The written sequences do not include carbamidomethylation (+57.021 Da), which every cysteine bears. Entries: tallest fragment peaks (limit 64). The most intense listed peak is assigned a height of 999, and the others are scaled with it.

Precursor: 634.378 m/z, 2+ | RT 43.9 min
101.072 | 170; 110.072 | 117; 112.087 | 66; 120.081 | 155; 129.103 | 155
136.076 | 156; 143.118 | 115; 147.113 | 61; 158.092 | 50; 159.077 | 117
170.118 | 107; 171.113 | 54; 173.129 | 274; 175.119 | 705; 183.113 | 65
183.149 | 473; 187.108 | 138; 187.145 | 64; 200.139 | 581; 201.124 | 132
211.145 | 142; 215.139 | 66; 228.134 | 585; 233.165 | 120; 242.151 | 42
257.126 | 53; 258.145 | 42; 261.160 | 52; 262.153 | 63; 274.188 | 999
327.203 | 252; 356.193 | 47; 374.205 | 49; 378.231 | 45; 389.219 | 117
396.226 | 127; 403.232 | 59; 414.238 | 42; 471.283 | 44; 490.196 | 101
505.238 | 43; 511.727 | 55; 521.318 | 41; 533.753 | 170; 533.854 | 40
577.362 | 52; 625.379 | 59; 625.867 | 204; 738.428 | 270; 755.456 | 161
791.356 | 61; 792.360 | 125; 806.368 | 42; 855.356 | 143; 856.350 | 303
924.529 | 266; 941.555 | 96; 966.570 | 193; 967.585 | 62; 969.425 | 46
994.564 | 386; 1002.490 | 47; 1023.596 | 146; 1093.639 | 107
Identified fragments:
y1+: 175.119
y2+: 274.188
y3+: 403.232
y6+: 755.456
y6++: 378.231
y8+: 941.555
y8++: 471.283
y10++: 577.362
b2+: 228.134
b3+: 327.203
b4+: 414.238
b9+: 994.564
b10+: 1093.639
y1-NH3+: 158.092
y6-NH3+: 738.428
y8-NH3+: 924.529
y9-NH3+: 1023.596
b4-H2O+: 396.226
a2+: 200.139
a9+: 966.570
parent-H2O++: 625.379
parent-NH3++: 625.867
VS internal: 187.108
imm. R-NH3: 112.087
Suggested sequence: NLVSVPVREVR
Est. probability: 0.99
PTMs: none
Intensity explained: 57%
Bond coverage: 8 of 10
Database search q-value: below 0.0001
Protein's organism: Paracoccus denitrificans
Observed mass: 1266.741 Da

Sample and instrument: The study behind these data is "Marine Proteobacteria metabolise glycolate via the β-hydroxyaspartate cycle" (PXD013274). The sample is from Paracoccus denitrificans PD1222. The enzyme used for digestion was trypsin. MS instrument: Q Exactive.